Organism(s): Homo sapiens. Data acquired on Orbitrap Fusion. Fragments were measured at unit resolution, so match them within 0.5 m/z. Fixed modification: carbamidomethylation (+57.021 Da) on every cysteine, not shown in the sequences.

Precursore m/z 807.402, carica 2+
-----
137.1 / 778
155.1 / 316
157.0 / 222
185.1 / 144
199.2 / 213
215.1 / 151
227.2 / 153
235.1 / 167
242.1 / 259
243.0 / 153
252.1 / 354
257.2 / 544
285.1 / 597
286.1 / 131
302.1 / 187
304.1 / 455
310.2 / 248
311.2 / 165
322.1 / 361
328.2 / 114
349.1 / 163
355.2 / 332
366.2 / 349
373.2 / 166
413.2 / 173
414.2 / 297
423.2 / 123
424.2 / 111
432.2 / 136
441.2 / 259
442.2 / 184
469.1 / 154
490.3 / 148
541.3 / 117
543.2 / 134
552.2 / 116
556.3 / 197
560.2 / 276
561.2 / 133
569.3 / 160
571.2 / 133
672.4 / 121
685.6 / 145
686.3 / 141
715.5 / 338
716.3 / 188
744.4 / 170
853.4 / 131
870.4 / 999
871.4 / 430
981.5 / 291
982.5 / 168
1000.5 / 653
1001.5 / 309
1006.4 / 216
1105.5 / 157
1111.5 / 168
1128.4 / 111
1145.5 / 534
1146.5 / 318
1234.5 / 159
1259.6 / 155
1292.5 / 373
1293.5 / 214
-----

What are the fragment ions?
y1-H2O 137.1 | y1 155.1 | a2 157.0 | b2 185.1 | y2-NH3 285.1 | y2 302.1 | b3-H2O 304.1 | b3 322.1 | y3-NH3 413.2 | a4 441.2 | b4 469.1 | y4-NH3 541.3 | y5 672.4 | y11 2+ 715.5 | b6 744.4 | y7-NH3 853.4 | y7 870.4 | y7 13C 871.4 | y8-NH3 981.5 | y8-NH3 13C 982.5 | y9 1145.5 | y9 13C 1146.5 | y10 1292.5 | y10 13C 1293.5

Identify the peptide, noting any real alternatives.
SPHFFQPTNQQFK(+8) (confidence 99%)

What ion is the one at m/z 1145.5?
The peak at m/z 1145.5 comes from y9, that is, the last 9 residues (FQPTNQQFK), charge 1+.

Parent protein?
THO complex subunit 1 (THOC1, Q96FV9), residues 504 to 516.